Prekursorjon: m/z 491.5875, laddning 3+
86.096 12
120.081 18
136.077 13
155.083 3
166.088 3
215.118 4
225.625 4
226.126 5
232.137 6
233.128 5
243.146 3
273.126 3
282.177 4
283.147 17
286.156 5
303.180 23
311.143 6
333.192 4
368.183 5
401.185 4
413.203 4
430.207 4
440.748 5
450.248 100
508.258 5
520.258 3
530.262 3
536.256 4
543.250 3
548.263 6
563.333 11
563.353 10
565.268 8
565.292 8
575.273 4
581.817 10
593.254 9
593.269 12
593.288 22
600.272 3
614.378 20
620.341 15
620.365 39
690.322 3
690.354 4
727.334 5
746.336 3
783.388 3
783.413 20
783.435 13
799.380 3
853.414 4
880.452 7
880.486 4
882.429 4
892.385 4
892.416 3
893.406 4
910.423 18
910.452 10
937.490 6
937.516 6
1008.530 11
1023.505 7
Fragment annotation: y2 232.137 | y3 303.180 | y4 450.248 | y4++ 225.625 | y5 563.333 | y6 620.341 | y7 783.413 | y8 880.452 | y9 937.490 | y10 1008.530 | b2 311.143 | b5 536.256 | b6 593.269 | b7 690.322 | b9 910.423 | b10 1023.505 | y2-NH3 215.118 | y3-NH3 286.156 | b6-H2O 575.273 | b9-H2O 892.385 | a2 283.147 | a5 508.258 | internal GP 155.083 | immonium L/I 86.096 | immonium F 120.081 | immonium Y 136.077
Candidate: FYGPAGPYGIFAGR - 99%
PTMs: none; Formula: C72H97N17O17; Theoretical neutral mass: 1471.7248 Da; Error: +10.7 ppm; Matched intensity: 57%; Species: Homo sapiens; Neutral mass: 1471.741 Da; Residues whose order the peaks leave open: F1-Y2, G3-P4, G13-R14

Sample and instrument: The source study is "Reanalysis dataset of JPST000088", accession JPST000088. Sample organism: Homo sapiens. Digestion was done with trypsin. Instrument of acquisition: TripleTOF 5600.